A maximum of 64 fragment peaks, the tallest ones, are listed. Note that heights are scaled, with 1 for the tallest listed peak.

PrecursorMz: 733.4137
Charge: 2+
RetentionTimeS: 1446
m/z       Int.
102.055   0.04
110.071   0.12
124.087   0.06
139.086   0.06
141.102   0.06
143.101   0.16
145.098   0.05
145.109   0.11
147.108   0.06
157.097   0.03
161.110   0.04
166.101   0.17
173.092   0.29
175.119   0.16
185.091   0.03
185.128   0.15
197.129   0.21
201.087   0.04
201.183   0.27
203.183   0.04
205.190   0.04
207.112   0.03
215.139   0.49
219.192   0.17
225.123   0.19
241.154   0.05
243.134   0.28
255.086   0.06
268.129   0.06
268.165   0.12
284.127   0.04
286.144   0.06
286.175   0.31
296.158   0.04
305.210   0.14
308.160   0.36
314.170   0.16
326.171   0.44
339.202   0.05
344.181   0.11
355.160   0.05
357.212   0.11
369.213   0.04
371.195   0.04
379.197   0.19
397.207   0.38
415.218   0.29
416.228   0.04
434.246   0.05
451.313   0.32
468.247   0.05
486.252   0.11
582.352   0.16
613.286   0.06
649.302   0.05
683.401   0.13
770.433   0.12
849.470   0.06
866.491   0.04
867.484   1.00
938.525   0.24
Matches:
* EITALAPSTMK[iTRAQ8plex] [99%]
Monoisotopic mass: 1464.8165 Da | Intensity explained: 62% | Cleavages seen: 9 of 10 | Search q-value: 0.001 | Order not shown by the fragments: E1-I2
Fragment annotation: 867.48 = y5, 215.14 = a2, 326.17 = b3-H2O, 397.21 = b4-H2O, 451.31 = y1, 286.18 = internal ITA, 415.22 = b4, 173.09 = internal TA, 243.13 = b2, 938.53 = y6, 225.12 = b2-H2O, 582.35 = y2, 185.13 = internal AL, 305.21 = cleaved tag, 683.40 = y3, 770.43 = y4, 268.17 = internal ITA-H2O, 357.21 = internal TALA, 344.18 = b3, 849.47 = y5-H2O, 434.25 = y5 2+, 102.06 = a1, 369.21 = internal LAPS, 185.09 = internal PS, 157.10 = internal PS-CO

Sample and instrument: Digest: trypsin. Acquisition was done on Q Exactive.